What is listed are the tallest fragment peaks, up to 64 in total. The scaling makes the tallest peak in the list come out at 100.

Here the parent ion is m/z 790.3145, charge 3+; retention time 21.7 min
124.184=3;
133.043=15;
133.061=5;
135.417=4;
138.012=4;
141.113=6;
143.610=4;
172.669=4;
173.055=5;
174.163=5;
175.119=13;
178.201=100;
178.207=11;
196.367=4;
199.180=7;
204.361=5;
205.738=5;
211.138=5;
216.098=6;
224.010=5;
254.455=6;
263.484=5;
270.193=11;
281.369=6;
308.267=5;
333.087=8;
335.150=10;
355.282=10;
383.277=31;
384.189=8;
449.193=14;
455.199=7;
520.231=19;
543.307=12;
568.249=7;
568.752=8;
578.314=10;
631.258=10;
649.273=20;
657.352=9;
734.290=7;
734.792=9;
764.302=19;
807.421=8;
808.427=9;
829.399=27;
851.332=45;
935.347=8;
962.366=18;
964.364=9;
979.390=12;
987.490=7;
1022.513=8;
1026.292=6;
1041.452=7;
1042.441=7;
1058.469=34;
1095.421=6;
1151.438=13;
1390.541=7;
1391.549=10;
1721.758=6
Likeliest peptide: RLLC[Carbamidomethyl]NGDNDC[Carbamidomethyl]GDQSDEANC[Carbamidomethyl]R [99%]
Calculated monoisotopic mass: 2367.9227 Da | Precursor error: -0.4 ppm | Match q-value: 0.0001 | Observed mass: 2367.922 Da | Stretches of unproven order: R1-L2, G6-D7, N8-D9, G11-D12
Matched peaks: 133.043: C(cam) immonium | 173.055: GD internal | 175.119: y1 | 216.098: QS internal | 270.193: b2 | 333.087: DC[Carbamidomethyl]G internal | 335.150: y2 | 355.282: a3 | 383.277: b3 | 449.193: y3 | 520.231: y4 | 543.307: b4 | 631.258: y5-H2O | 649.273: y5 | 657.352: b5 | 764.302: y6 | 829.399: b7 | 851.332: y7 | 962.366: y8-NH3 | 979.390: y8 | 1041.452: b9-NH3 | 1058.469: b9 | 1151.438: y10 | 1390.541: b12 | 1391.549: b12 iso1

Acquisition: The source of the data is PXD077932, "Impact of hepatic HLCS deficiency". Species sampled: Mus musculus. The digesting enzyme was trypsin. Instrument used: Orbitrap Fusion Lumos. Fragmentation used: HCD.